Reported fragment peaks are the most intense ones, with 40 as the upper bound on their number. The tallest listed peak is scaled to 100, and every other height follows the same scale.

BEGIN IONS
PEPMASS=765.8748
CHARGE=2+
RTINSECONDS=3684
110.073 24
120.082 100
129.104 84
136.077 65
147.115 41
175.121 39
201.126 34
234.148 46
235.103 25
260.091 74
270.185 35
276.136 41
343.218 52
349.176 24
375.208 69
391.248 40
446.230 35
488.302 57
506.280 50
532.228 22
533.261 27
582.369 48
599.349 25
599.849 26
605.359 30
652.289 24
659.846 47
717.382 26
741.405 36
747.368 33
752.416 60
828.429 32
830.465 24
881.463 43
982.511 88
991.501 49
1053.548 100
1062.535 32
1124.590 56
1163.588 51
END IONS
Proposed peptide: SGDFAATEFVYPAR
Posterior probability: 0.99
Modifications: none; Chemical formula: C70H99N17O22; Monoisotopic mass: 1529.7151 Da; Precursor mass error: +13.0 ppm; Explained intensity: 37%; Bonds covered: 8 of 13; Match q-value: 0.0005; Source protein: Supervillin (SVIL, O95425); Species: Homo sapiens; Cleavage: one end was not made by the enzyme; Residues whose order the peaks leave open: S1-D3, F9-V10, Y11-A13
Interpreted peaks: [(120.082, "imm. F"), (1053.548, "y9"), (982.511, "y8"), (260.091, "b3"), (136.077, "imm. Y"), (752.416, "y6"), (1124.590, "y10"), (506.280, "y4"), (881.463, "y7"), (175.121, "y1")]

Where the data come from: In terms of species, the sample is from Homo sapiens. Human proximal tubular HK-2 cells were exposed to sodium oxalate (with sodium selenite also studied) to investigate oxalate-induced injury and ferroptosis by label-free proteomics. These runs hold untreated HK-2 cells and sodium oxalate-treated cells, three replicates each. The sample: strain: HK-2; material: cells. Proteins were digested with trypsin. Spectra were recorded on Q Exactive using HCD fragmentation.